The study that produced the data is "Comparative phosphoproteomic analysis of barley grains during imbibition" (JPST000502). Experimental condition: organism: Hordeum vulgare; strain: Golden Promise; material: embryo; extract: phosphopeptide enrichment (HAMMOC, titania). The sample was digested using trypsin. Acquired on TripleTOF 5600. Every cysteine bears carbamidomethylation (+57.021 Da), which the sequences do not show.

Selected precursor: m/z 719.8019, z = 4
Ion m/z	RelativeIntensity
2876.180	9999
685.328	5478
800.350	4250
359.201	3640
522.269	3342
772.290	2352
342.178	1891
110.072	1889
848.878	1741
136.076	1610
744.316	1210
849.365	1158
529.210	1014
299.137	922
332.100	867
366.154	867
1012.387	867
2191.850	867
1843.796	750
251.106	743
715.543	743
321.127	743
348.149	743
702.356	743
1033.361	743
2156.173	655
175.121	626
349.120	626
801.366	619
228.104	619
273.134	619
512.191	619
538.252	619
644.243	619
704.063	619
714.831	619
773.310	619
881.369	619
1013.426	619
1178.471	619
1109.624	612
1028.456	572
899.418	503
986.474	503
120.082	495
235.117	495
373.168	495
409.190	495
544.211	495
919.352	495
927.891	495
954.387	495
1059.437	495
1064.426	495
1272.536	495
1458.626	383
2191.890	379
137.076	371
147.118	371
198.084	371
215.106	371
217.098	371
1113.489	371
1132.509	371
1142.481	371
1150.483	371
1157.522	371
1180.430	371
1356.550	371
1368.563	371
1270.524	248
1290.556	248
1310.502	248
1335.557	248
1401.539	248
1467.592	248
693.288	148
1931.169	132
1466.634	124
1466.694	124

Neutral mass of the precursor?
The expression (m/z − 1.00728) × 4 evaluates to 2875.178 Da.

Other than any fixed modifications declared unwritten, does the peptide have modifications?
Yes. Mods: oxidation on M8.

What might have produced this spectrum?
NNHYDGAM(+15.99)NFMHRDEEVDYYPSR
Estimated confidence: almost certain, 98%

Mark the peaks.
110.072 → imm. H
120.082 → imm. F
136.076 → imm. Y
175.121 → y1
342.178 → y3-NH3
349.120 → b3-NH3
359.201 → y3
366.154 → b3
409.190 → internal HRD
512.191 → b4-NH3
522.269 → y4
529.210 → b4
644.243 → b5
685.328 → y5
714.831 → y11++
715.543 → p-NH3++++
772.290 → b7
800.350 → y6
848.878 → y13++
899.418 → y7
919.352 → b8
1028.456 → y8
1033.361 → b9
1157.522 → y9
1180.430 → b10
1272.536 → y10
1843.796 → y14
2191.850 → b18
2876.180 → p